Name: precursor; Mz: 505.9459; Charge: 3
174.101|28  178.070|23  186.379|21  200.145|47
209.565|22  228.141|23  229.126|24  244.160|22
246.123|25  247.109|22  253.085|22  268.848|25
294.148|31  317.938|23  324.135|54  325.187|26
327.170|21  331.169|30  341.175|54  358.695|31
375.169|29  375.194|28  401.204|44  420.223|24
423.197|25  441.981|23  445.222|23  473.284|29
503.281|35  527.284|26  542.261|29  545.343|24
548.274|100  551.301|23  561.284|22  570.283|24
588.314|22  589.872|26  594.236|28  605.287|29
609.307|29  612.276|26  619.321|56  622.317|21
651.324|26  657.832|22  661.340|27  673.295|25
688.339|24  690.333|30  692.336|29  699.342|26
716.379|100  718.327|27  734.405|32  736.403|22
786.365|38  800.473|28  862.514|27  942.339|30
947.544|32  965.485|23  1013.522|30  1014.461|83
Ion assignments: y3 at 420.22, y4 at 548.27, y5 at 619.32, y6 at 716.38, y6 2+ at 358.70, y9 at 1013.52, b7 at 800.47, y6-NH3 at 699.34
Top hit: NLFKPSLPAQSWK, 0.90
Mods: none
Calculated monoisotopic mass: 1514.8245 Da
Precursor error: -5.7 ppm
Intensity explained: 20%
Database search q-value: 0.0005
Protein: GDH/6PGL endoplasmic bifunctional protein (H6pd, A6IUC4)
Protein positions: 422-434
Organism: Rattus norvegicus
Measured neutral mass: 1514.816 Da

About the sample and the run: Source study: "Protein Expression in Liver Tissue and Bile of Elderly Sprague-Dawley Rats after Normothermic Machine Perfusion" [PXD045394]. Origin (species): Rattus norvegicus. The sample: strain: Sprague-Dawley; material: liver tissue. Proteolytic enzyme: trypsin. Mass spectrometer: impact II.